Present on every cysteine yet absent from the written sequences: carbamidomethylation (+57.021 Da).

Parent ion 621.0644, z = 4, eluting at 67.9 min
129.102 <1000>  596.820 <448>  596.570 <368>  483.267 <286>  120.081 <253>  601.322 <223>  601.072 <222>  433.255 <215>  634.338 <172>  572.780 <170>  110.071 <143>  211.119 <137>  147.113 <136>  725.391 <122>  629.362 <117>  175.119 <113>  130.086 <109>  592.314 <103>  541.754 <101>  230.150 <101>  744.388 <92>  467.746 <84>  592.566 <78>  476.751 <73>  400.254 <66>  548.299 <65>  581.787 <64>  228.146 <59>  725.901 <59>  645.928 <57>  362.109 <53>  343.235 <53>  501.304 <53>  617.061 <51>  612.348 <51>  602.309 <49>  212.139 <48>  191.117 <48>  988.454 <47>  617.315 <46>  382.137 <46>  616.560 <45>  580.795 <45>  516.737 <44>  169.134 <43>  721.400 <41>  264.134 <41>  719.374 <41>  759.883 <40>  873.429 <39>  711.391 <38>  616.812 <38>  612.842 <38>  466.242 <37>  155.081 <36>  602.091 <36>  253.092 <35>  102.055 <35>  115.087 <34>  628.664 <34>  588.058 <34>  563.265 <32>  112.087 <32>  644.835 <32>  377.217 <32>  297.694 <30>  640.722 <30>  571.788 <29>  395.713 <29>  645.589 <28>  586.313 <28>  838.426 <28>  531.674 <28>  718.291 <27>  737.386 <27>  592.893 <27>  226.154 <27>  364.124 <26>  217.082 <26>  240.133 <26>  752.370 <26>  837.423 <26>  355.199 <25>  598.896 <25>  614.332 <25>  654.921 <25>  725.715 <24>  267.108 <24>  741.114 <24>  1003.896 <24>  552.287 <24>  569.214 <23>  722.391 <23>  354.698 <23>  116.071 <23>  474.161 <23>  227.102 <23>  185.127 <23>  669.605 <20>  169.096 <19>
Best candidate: ARPLRVGDTEKPEPERS[Phospho]PPNR [0.99]
Share of listed intensity explained: 34%
Bonds covered: 9 of 20
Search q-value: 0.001
Protein match: Splicing factor C9orf78 (C9orf78, Q9NZ63)
Observed mass: 2480.228 Da
Residues whose order the peaks leave open: A1-R2, P3-R5, V6-D8, T9-E10, P12-E13, P14-E15, R16-S17, P18-N20
Explained peaks:
- imm. E, 102.055
- imm. R-NH3, 112.087
- y_1+, 175.119
- b_2-NH3+, 211.119
- b_2+, 228.146
- b_5++, 297.694
- y_6-H3PO4++, 354.698
- internal-EKP, 355.199
- internal-S[Phospho]PP, 362.109
- b_8++, 433.255
- y_4-NH3+, 466.242
- y_8-H3PO4++, 467.746
- y_4+, 483.267
- y_8++, 516.737
- b_10++, 548.299
- y_5-H3PO4+, 552.287
- y_10-H3PO4++, 580.795
- p-H3PO4++++, 596.570
- p-H3PO4++++ iso1, 596.820
- b_11++, 612.348
- p-H2O++++, 616.560
- p-NH3++++, 616.812
- p-NH3++++ iso1, 617.061
- p-NH3++++ iso2, 617.315
- y_11-H3PO4++, 644.835
- b_13++, 725.391
- y_13-H3PO4++, 759.883
- y_7-H3PO4+, 837.423
- b_15++, 838.426

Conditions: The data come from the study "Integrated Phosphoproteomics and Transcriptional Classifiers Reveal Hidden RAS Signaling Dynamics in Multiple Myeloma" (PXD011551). The sample material stems from Homo sapiens. Sample conditions: health: multiple myeloma; strain: AMO-1; extract: phosphopeptide enrichment (Fe3+-IMAC). The protease here was trypsin. Spectra were acquired by HCD fragmentation; the instrument was Q Exactive Plus.